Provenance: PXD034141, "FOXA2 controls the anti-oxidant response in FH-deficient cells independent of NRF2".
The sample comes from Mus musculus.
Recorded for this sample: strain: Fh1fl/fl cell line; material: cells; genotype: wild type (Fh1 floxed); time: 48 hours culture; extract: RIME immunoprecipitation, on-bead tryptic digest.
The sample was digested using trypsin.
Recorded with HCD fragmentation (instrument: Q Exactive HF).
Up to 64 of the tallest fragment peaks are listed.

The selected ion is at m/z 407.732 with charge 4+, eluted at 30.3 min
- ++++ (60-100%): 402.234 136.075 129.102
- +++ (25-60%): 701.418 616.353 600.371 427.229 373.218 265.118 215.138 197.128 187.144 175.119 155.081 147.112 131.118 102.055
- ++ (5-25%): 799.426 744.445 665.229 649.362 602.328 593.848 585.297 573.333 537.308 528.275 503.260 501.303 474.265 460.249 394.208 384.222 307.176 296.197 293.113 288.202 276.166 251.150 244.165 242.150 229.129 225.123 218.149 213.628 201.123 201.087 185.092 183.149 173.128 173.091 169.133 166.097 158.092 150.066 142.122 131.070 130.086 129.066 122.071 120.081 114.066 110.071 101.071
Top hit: LQAEIDTLKNQRAK (90%)
Share of listed intensity explained: 22%
Bonds covered: 7 of 13
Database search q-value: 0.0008
Protein match: Keratin, type II cytoskeletal 7 (Krt7, Q9DCV7)
Location: 312-325
Species: Mus musculus
Observed mass: 1626.899 Da
Assigned peaks:
| m/z | ion |
|---|---|
| 147.112 | y1+ |
| 218.149 | y2+ |
| 616.353 | y5+ |
| 744.445 | y6+ |
| 537.308 | y9++ |
| 593.848 | y10++ |
| 242.150 | b2+ |
| 129.102 | y1-H2O+ |
| 130.086 | y1-NH3+ |
| 201.123 | y2-NH3+ |
| 649.362 | y11-H2O++ |
| 225.123 | b2-NH3+ |
| 101.071 | Imm-Q |
| 102.055 | Imm-E |
Another precursor seems to contribute: ITVVPSAK (2+, m/z 407.75): b2+ 215.138, y4+ 402.234, y5+ 501.303, y6+ 600.371, y7+ 701.418